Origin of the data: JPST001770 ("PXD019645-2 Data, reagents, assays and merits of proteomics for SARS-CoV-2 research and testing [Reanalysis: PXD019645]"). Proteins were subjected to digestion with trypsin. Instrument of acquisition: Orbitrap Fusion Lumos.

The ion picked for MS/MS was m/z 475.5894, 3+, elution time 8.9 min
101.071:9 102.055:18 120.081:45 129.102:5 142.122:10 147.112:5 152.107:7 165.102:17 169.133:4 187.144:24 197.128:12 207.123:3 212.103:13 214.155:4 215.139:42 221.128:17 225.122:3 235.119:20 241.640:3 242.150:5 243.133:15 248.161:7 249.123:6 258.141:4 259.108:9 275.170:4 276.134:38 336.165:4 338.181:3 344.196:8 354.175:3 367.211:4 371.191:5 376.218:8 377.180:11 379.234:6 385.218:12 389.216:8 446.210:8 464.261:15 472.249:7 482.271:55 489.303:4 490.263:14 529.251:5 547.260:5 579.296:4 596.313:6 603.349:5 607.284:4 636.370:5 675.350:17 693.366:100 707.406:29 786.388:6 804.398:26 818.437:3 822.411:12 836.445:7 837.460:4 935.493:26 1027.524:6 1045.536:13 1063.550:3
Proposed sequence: LTFQLEPNPHTK - 0.99
Molecular formula: C65H101N17O19 | Calculated mass: 1423.7460 Da | Precursor mass error: +0.3 ppm | Explained intensity: 81% | Bond coverage: 10 of 11 | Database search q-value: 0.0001 | Neutral mass: 1423.746 Da | Residues whose order the peaks leave open: L1-T2
What each peak is:
ion	m/z
y1	147.112
y2	248.161
y3	385.218
y4	482.271
y4^2	241.640
y5	596.313
y6	693.366
y7	822.411
y8	935.493
y9	1063.550
b2	215.139
b4	490.263
b5	603.349
y1-H2O	129.102
y3-H2O	367.211
y4-H2O	464.261
y6-H2O	675.350
y6-H2O^2	338.181
y7-H2O	804.398
y9-H2O	1045.536
b2-H2O	197.128
b3-H2O	344.196
b4-H2O	472.249
a2	187.144
int(PH-CO)	207.123
int(PN)	212.103
int(QL-CO)	214.155
int(TF-CO)	221.128
int(LE-H2O)	225.122
int(PH)	235.119
int(QL)	242.150
int(LE)	243.133
int(TF)	249.123
int(FQ)	276.134
int(PHT)	336.165
int(QLE)	371.191
int(TFQ)	377.180
int(FQL)	389.216
int(PNPH)	446.210
int(PNPHT)	547.260
imm Q	101.071
imm E	102.055
imm F	120.081